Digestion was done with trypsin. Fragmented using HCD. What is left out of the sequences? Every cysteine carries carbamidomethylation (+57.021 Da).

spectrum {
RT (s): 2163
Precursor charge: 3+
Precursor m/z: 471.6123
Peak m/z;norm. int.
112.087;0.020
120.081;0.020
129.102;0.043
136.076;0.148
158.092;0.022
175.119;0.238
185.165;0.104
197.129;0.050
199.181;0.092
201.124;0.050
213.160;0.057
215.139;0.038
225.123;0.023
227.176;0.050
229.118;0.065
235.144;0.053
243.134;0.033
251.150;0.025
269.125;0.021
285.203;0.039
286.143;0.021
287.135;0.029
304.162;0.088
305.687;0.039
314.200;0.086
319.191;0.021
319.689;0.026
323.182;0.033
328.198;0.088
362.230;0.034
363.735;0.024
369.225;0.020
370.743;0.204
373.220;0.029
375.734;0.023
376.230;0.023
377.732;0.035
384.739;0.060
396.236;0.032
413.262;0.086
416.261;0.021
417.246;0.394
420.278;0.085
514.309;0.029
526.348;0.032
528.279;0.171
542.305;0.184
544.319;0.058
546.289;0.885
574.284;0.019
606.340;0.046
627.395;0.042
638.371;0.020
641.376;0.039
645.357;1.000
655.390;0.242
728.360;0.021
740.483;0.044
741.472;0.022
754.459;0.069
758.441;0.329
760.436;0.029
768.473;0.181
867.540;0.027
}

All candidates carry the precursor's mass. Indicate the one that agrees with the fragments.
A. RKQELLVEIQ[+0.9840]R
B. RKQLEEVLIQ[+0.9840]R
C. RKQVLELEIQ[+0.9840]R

Best fit: A
The b and y ions that match come to 15 for A, 9 for B and 9 for C.

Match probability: 99%
Ion assignments: R-17 immonium (112.09); y1-17 (158.09); y1 (175.12); internal LV-28 (185.17); internal LL-28 (199.18); internal VE-28 (201.12); internal LV (213.16); internal EL-28 (215.14); internal EL-18 (225.12); internal LL (227.18); internal VE (229.12); internal EL (243.13); b2 (285.20); y2-17 (287.14); y2 (304.16); b5-18^2 (319.19); y5^2 (323.18); b5^2 (328.20); b6-18^2 (375.73); b6-17^2 (376.23); b6^2 (384.74); b3-17 (396.24); b3 (413.26); y3 (417.25); a4 (514.31); y4-18 (528.28); b4 (542.31); y4 (546.29); a5 (627.40); y5 (645.36); b5 (655.39); a6 (740.48); y6 (758.44); b6 (768.47); b7 (867.54)